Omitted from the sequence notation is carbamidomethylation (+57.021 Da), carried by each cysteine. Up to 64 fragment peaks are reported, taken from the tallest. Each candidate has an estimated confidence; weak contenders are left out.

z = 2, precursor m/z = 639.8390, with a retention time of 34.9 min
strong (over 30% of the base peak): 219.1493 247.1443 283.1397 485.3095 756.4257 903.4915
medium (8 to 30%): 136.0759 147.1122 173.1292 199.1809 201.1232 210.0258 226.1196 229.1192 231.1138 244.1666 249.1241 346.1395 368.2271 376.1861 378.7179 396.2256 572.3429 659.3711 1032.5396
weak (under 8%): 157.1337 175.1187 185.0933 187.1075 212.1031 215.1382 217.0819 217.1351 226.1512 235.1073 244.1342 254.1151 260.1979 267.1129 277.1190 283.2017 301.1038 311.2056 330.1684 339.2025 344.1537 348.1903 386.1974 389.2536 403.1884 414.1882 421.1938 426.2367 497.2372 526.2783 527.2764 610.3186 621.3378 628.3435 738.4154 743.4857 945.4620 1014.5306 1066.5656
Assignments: 147.1122 -> y1, 260.1979 -> y2, 485.3095 -> y4, 572.3429 -> y5, 659.3711 -> y6, 756.4257 -> y7, 378.7179 -> y7++, 903.4915 -> y8, 1032.5396 -> y9, 247.1443 -> b2, 376.1861 -> b3, 738.4154 -> y7-H2O, 1014.5306 -> y9-H2O, 219.1493 -> a2, 348.1903 -> a3, 185.0933 -> int(PS), 201.1232 -> int(VE-CO), 226.1196 -> int(PQ), 229.1192 -> int(VE), 249.1241 -> int(EF-CO), 277.1190 -> int(EF), 339.2025 -> int(PQL), 426.2367 -> int(SPQL), 497.2372 -> int(PSSPQ), 610.3186 -> int(PSSPQL)
Ranked matches:
  FVEFPSSPQLK - 99%
Modified residues: none
Monoisotopic mass: 1277.6656 Da
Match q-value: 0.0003
Protein: LIM and calponin homology domains-containing protein 1 (LIMCH1, Q9UPQ0)
Residues: 675-685
Species: Homo sapiens
Precursor neutral mass: 1277.663 Da
Specificity: one end was not made by the enzyme
Residues whose order the peaks leave open: F1-V2, P8-Q9

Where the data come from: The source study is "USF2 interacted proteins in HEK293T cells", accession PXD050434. The sample was sourced from Homo sapiens. The proteins had been digested by trypsin. Setup: Orbitrap Exploris 240, HCD.